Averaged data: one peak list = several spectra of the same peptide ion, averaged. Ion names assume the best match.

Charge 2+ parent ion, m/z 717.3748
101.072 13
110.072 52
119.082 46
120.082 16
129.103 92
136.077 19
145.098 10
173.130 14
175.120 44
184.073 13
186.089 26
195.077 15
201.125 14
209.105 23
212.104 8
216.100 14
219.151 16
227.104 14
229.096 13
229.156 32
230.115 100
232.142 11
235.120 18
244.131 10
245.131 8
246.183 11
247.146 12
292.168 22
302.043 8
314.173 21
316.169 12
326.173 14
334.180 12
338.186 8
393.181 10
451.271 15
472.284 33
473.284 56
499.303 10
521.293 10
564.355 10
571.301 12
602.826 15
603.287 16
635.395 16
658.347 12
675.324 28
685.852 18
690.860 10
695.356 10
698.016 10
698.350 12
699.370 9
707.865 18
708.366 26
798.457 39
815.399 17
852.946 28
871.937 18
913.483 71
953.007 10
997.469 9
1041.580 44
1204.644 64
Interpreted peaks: imm Q (101.072), imm Y (136.077), y1 (175.120), b2-H2O (212.104), b2 (230.115), y2 (338.186), b3 (393.181), y3 (451.271), y8 2+ (521.293), y4 (564.355), y9 2+ (602.826), y5 (635.395), y10-NH3 2+ (658.347), y6 (798.457), y7 (913.483), y8 (1041.580), y9 (1204.644)
Suggested sequence: TQYKDYAILYR
Probability: 99%
Close rivals: nothing close
Modified residues: none; Chemical formula: C67H100N16O19; Monoisotopic mass: 1432.7351 Da; Backbone bonds with an ion: 9 of 10; Protein: ATP-dependent DNA helicase Rep (rep, P09980); Species: Escherichia coli; Order not shown by the fragments: T1-Q2

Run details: Sample organism: Escherichia coli. Fragmentation method: HCD.